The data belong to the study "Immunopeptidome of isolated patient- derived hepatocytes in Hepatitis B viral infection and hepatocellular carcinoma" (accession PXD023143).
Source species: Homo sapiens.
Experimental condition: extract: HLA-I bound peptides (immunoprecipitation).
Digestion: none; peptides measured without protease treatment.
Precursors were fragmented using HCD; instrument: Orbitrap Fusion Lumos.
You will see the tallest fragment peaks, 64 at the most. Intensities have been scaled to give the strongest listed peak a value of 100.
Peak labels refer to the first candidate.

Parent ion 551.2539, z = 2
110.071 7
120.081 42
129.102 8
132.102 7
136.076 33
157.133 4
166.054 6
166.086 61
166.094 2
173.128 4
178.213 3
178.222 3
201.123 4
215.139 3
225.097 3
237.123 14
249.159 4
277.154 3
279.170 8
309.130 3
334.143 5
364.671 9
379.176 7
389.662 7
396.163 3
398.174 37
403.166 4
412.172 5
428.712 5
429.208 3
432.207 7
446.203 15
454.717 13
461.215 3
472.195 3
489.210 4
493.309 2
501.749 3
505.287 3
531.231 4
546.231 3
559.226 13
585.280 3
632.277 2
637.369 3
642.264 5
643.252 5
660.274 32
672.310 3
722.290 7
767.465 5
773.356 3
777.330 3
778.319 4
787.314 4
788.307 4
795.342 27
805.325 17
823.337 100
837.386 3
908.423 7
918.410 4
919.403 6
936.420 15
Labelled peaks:
166.086 y1
279.170 y2
837.386 y7
489.210 b4
546.231 b5
660.274 b6
823.337 b7
412.172 b7^2
936.420 b8
334.143 b3-H2O
642.264 b6-H2O
643.252 b6-NH3
805.325 b7-H2O
403.166 b7-H2O^2
918.410 b8-H2O
919.403 b8-NH3
237.123 a2
461.215 a4
632.277 a6
795.342 a7
908.423 a8
225.097 SH internal
249.159 YL-CO internal
277.154 YL internal
309.130 HGN internal
396.163 SHGN internal
472.195 HGNY internal
110.071 imm. H
120.081 imm. F
136.076 imm. Y
Proposed peptide: TYSHGNYLF
Posterior probability: 0.99
Modifications: none
Elemental formula: C52H68N12O15
Precursor error: +0.5 ppm
Matched intensity: 67%
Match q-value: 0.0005
From protein: Vesicle-associated membrane protein 7 (VAMP7, P51809)
Species: Homo sapiens
Precursor neutral mass: 1100.493 Da